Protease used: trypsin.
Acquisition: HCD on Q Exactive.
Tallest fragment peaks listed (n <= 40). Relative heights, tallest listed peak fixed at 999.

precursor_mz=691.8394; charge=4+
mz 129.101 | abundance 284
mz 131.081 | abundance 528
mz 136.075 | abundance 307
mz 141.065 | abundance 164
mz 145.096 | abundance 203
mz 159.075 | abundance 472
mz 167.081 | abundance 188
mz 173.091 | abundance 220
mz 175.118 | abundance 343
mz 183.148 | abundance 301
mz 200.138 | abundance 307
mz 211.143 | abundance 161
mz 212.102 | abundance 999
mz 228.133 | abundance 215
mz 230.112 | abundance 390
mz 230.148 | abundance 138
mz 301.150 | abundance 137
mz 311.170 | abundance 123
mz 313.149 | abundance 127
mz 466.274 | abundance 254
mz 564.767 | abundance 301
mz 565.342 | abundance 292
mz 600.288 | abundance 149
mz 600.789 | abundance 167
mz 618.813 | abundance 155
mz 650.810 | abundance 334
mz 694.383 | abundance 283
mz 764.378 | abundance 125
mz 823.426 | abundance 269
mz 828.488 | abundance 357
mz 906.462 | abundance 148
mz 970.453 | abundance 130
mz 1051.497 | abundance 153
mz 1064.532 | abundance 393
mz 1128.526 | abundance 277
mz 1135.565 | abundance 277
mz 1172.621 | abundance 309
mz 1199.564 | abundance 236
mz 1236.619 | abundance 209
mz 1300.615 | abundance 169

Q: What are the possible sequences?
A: ASAATGETKGSYLNITAGTM(ox)EEVYKR 99%

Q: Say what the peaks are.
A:
| m/z | ion |
|---|---|
| 131.081 | a2 |
| 136.075 | Y immonium |
| 141.065 | b2-H2O |
| 145.096 | internal AT-CO |
| 159.075 | b2 |
| 173.091 | internal AT |
| 175.118 | y1 |
| 200.138 | internal LN-CO |
| 212.102 | b3-H2O |
| 228.133 | internal LN |
| 230.112 | b3 |
| 230.148 | internal TK |
| 301.150 | b4 |
| 466.274 | y3 |
| 564.767 | y9^2+ |
| 565.342 | y4 |
| 600.288 | y10^2+ |
| 600.789 | y10^2+ iso1 |
| 618.813 | y11-CH4SO^2+ |
| 650.810 | y11^2+ |
| 694.383 | y5 |
| 764.378 | y13^2+ |
| 823.426 | y6 |
| 906.462 | y7-CH4SO |
| 970.453 | y7 |
| 1064.532 | y9-CH4SO |
| 1128.526 | y9 |
| 1135.565 | y10-CH4SO |
| 1199.564 | y10 |
| 1236.619 | y11-CH4SO |
| 1300.615 | y11 |

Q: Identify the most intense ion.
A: The peak at m/z 212.102 belongs to b3-H2O, i.e. the first 3 residues (ASA), charge 1+ after loss of water.